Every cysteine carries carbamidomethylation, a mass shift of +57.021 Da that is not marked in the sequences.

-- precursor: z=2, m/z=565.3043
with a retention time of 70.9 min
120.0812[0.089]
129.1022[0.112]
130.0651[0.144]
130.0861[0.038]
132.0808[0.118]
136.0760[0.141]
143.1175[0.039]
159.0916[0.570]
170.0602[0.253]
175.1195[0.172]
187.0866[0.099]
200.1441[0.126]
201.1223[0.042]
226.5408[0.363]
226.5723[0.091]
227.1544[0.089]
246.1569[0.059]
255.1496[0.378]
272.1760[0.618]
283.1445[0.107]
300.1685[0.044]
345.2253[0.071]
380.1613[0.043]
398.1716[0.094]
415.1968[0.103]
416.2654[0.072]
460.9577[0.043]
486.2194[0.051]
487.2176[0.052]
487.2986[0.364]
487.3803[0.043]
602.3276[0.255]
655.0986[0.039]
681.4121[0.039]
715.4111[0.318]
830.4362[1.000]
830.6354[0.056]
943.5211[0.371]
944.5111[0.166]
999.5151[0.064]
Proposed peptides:
  WLDLDAAVAR - confident
PTMs: none
Molecular formula: C51H80N14O15
Monoisotopic mass: 1128.5928 Da
Intensity explained: 58%
Bond coverage: 9 of 9
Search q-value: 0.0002
Protein match: Uncharacterized protein (FOMPIDRAFT_124342, S8F960)
Location: 170-179
Observed mass: 1128.594 Da
Peak labels:
175.1195,y1
246.1569,y2
345.2253,y3
416.2654,y4
487.2986,y5
602.3276,y6
715.4111,y7
830.4362,y8
943.5211,y9
300.1685,b2
415.1968,b3
272.1760,a2
159.0916,Imm-W

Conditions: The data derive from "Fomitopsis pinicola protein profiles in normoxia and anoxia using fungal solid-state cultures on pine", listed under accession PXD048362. The analysed material came from Fomitopsis pinicola. Proteins were proteolysed with trypsin. Recorded on Orbitrap Exploris 480.